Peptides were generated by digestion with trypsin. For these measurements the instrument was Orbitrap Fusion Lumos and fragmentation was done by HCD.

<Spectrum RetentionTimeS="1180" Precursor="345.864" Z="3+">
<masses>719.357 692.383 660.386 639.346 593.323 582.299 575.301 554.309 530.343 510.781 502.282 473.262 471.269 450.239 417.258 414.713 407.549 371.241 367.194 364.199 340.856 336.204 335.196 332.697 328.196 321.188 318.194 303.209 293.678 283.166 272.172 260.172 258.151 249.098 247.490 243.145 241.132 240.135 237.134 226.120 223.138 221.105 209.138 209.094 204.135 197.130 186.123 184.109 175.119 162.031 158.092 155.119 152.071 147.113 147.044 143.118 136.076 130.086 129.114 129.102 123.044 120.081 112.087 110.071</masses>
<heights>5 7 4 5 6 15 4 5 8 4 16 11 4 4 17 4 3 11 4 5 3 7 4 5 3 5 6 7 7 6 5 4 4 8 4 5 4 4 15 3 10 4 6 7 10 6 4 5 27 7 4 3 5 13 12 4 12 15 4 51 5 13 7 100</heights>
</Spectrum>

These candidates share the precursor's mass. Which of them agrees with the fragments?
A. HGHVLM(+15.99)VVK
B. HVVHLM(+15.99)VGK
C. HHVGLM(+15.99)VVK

The answer is B, HVVHLM(+15.99)VGK.

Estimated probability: 99%
Labelled peaks: {"y1": 147.113, "y2": 204.135, "y4": 450.239, "b2": 237.134, "b3": 336.204, "b4": 473.262, "b5^2": 293.678, "b6^2": 367.194, "y1-H2O": 129.102, "y1-NH3": 130.086, "y2-H2O": 186.123, "b3-H2O": 318.194, "a2": 209.138, "H immonium": 110.071}